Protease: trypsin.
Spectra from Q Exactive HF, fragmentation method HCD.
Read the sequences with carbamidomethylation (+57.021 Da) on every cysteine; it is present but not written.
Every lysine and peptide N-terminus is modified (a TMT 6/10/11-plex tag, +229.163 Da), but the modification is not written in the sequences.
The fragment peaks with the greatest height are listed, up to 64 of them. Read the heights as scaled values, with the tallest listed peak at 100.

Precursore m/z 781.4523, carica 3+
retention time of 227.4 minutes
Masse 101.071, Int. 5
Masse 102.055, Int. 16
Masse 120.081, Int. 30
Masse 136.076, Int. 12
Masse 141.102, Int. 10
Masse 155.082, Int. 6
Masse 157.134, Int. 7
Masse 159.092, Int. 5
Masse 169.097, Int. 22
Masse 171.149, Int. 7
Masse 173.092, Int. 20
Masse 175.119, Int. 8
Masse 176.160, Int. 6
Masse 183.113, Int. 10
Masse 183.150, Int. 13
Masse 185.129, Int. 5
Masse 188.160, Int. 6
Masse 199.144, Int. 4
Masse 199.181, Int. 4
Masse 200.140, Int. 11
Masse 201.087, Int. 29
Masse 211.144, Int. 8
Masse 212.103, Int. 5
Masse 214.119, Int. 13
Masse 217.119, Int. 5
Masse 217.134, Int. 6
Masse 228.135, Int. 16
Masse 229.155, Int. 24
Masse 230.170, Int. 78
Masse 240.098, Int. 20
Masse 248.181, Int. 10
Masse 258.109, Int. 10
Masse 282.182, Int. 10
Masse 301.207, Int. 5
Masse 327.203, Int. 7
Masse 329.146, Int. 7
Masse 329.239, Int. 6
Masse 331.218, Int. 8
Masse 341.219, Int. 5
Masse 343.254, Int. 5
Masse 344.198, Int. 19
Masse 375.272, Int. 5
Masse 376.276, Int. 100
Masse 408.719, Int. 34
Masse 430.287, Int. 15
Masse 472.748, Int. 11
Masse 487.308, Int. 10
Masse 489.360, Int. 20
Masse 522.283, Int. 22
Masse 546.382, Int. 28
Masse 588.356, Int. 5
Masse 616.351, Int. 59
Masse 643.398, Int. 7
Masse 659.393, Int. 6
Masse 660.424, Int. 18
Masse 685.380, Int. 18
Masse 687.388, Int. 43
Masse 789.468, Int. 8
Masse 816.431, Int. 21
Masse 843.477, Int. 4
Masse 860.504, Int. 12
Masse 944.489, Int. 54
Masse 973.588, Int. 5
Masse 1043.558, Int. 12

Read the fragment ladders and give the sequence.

In neutral form, the 3+ precursor at m/z 781.4523 has a mass of 2341.335 Da.

From the C-terminus, the y series, with water plus one proton (19.018) as its origin:
y1 376.276: +357.258 = K(+229.16)
y2 489.360: +113.084 = L/I
y3 546.382: +57.022 = G
y4 660.424: +114.042 = N
y5 789.468: +129.044 = E
y6 860.504: +71.036 = A
y7 973.588: +113.084 = L/I
Interval from the last y ion to the full peptide (MH+): 1368.75 = a stretch of undetermined residues

Reading the b ions from the N-terminus, with a proton (1.007) as the start:
b1 331.218: +330.211 = T with the terminal +229.16
b2 430.287: +99.069 = V
b3 487.308: +57.021 = G
b4 616.351: +129.043 = E
b5 687.388: +71.037 = A
b6 816.431: +129.043 = E
b7 944.489: +128.058 = Q
b8 1043.558: +99.069 = V

From b 1043.558, y 973.588 and the neutral mass: 326.20 = a stretch of undetermined residues

These singly charged ions give only part of the sequence: TVGEAEQV<gap 326.20>LAENGLK. I and L are not distinguished.

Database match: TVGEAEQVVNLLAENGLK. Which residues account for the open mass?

326.20: VNL, 326.195 by calculation
Whole peptide: calculated 2341.326 Da, measured 2341.335.

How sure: 0.99
Explained peaks: immonium Q = 101.071; immonium E = 102.055; int LA-CO = 157.134; int VV-CO = 171.149; int EA-CO = 173.092; int LA = 185.129; int VV = 199.144; int QV-CO = 200.140; int EA = 201.087; int VN = 214.119; int QV = 228.135; intact tag = 230.170; int EQ-H2O = 240.098; int EQ = 258.109; int QVV = 327.203; int AEQ = 329.146; b1 = 331.218; int NLL = 341.219; y1 = 376.276; b2 = 430.287; b3 = 487.308; y2 = 489.360; y3 = 546.382; a4 = 588.356; b4 = 616.351; y4-NH3 = 643.398; a5 = 659.393; y4 = 660.424; b5 = 687.388; y5 = 789.468; b6 = 816.431; y6-NH3 = 843.477; y6 = 860.504; b7 = 944.489; y7 = 973.588; b8 = 1043.558